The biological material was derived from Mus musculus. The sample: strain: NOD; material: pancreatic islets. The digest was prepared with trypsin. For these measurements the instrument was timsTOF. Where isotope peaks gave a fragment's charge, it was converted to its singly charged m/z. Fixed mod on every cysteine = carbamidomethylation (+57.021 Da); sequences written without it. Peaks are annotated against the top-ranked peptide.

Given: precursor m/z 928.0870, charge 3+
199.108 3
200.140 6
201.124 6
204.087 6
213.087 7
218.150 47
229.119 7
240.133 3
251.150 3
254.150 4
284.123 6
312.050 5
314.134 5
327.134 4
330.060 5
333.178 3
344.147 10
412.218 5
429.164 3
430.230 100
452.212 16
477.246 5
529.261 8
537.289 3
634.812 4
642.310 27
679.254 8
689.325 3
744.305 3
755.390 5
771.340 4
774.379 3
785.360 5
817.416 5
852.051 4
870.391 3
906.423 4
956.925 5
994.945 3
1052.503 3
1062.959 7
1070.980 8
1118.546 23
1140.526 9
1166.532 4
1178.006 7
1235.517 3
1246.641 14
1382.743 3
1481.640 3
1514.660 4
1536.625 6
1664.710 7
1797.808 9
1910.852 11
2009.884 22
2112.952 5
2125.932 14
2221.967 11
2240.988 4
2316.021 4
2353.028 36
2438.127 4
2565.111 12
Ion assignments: 218.150: y2 | 333.178: y3 | 430.230: y4 | 642.310: y6 | 755.390: y7 | 1118.546: y10 | 1246.641: y11 | 774.379: y13 2+ | 1910.852: y16 | 2240.988: y19 | 852.051: y22 3+ | 229.119: b2 | 344.147: b3 | 744.305: b7 | 1235.517: b11 | 1536.625: b13 | 1664.710: b14 | 1070.980: b18 2+ | 2353.028: b20 | 2565.111: b22 | 200.140: y2-H2O | 412.218: y4-H2O | 201.124: a2 | 199.108: int PT | 213.087: int DP | 251.150: int HI | 284.123: int PDA | 314.134: int DPT | 429.164: int DDPT | 477.246: int PEHI | 529.261: int PTDSK | 689.325: int PEHIPD
Assignment: IDDPTDSKPEDWDKPEHIPDPDAK + a sodium ion in place of a proton (+21.982 Da) (site open), high
Organism: Mus musculus
Measured neutral mass: 2781.239 Da